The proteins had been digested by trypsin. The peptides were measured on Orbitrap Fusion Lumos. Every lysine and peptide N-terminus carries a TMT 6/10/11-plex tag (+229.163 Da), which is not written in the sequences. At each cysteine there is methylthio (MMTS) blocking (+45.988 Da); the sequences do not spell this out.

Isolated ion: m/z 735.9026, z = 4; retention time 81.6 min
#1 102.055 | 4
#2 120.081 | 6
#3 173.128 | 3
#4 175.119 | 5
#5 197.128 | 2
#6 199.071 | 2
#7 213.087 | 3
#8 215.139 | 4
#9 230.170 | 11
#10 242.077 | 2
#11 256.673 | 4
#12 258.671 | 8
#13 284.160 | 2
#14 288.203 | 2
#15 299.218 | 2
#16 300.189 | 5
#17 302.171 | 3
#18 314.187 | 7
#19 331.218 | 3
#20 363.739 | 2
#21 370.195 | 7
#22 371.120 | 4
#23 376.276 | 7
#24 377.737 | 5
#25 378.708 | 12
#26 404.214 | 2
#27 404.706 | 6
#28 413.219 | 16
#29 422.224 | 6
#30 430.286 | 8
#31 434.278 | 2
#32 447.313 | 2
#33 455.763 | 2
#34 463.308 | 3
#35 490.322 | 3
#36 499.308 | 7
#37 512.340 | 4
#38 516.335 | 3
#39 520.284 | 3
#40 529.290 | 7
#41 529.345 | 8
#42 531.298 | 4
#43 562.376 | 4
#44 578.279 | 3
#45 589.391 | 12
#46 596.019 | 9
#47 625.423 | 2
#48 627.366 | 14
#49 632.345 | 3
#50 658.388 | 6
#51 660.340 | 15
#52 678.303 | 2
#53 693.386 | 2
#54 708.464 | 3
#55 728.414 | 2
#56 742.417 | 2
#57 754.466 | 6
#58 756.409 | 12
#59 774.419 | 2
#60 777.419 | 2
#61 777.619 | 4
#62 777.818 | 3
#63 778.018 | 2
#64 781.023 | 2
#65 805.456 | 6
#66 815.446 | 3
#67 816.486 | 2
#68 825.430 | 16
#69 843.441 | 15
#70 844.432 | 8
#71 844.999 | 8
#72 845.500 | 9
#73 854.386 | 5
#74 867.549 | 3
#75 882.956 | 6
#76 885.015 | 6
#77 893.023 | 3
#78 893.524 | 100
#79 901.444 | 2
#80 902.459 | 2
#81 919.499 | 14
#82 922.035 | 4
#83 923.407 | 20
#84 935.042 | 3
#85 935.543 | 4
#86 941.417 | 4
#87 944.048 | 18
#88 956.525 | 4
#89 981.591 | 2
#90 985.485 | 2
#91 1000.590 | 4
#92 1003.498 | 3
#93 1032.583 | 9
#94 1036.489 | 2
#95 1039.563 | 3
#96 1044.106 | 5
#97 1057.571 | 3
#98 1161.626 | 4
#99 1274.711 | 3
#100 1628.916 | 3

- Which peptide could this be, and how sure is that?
  TVS[+79.9663]QESLTPGKLEINFEQLLR
Est. probability: 0.99

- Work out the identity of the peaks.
  immonium E 102.055 | immonium F 120.081 | y1 175.119 | int. LT-H2O 197.128 | int. LT 215.139 | cleaved tag 230.170 | int. SLT-H2O 284.160 | y2 288.203 | int. SLT 302.171 | b1 331.218 | b2 430.286 | b3-H3PO4 499.308 | int. PGK 512.340 | y4 529.345 | y13³⁺ 596.019 | int. PGKL 625.423 | b4-H3PO4 627.366 | y5 658.388 | int. PGKLE 754.466 | b5-H3PO4 756.409 | y6 805.456 | y11²⁺ 816.486 | b11-NH3²⁺ 825.430 | b6-H3PO4 843.441 | y12²⁺ 844.999 | y12²⁺ isotope 845.500 | b5 854.386 | int. PGKLEI 867.549 | y13-NH3²⁺ 885.015 | y13²⁺ 893.524 | y7 919.499 | b6-H2O 923.407 | y14-H2O²⁺ 935.042 | y14-NH3²⁺ 935.543 | b6 941.417 | y14²⁺ 944.048 | b7-H3PO4 956.525 | y15²⁺ 1000.590 | y8 1032.583 | b7-H2O 1036.489 | y16²⁺ 1044.106 | b8-H3PO4 1057.571 | y9 1161.626 | y10 1274.711